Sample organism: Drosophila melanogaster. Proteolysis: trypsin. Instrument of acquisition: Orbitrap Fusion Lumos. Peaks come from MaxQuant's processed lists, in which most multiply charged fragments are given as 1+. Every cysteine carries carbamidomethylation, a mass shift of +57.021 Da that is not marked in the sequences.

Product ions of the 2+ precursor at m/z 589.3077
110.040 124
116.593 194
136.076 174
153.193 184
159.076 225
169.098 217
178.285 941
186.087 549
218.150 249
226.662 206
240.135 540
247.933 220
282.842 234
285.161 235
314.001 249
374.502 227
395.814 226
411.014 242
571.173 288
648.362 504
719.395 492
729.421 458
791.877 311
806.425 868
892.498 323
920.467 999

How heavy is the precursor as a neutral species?
Applying (m/z − 1.00728) × 2 yields 1176.601 Da.

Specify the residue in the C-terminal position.
Lysine (K).

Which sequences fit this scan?
ASVNSATETVAK
Certainty: almost certain

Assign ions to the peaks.
159.076 = b2, 218.150 = y2, 240.135 = b3-H2O, 648.362 = y6, 719.395 = y7, 806.425 = y8, 920.467 = y9

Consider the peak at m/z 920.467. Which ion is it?
For m/z 920.467, the assignment is y9: the last 9 residues (NSATETVAK), charge 1+.